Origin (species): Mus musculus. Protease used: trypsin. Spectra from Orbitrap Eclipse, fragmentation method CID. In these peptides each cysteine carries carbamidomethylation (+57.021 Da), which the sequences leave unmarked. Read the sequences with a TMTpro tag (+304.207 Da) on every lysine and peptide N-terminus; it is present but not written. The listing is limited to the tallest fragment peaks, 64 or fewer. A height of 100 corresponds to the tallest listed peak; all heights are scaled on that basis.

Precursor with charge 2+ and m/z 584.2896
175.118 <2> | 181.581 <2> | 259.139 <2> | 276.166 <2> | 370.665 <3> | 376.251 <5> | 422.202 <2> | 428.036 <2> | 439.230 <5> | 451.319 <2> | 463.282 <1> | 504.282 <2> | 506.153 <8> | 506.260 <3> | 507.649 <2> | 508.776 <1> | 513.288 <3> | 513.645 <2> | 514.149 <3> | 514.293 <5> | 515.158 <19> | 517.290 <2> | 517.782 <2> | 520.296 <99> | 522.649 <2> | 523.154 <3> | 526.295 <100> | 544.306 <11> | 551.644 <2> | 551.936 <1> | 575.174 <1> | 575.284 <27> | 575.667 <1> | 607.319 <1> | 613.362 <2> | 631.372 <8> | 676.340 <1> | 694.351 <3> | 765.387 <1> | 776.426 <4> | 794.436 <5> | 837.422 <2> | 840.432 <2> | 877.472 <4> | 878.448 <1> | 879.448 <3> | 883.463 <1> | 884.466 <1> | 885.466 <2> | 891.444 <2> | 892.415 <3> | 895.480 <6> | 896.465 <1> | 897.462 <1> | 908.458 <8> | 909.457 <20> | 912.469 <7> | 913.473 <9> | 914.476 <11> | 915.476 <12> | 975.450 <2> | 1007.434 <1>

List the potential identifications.
ASS(+79.97)VYTR
How sure: 98%
Close rivals: none

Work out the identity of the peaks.
175.118 is y1; 259.139 is y2-17; 276.166 is y2; 376.251 is b1; 422.202 is y3-17; 439.230 is y3; 463.282 is b2; 575.284 is precursor-18(2+); 607.319 is y5-98; 631.372 is b4-98; 694.351 is y6-98; 794.436 is b5-98; 892.415 is b5; 895.480 is b6-98; 975.450 is b6-18

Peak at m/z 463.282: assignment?
The identity of the m/z 463.282 peak is b2: the first 2 residues (AS), charge 1+.

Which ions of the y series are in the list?
y1, y2 and y3.

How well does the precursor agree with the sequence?
The error is -0.9 ppm relative to the theoretical m/z of 584.2901.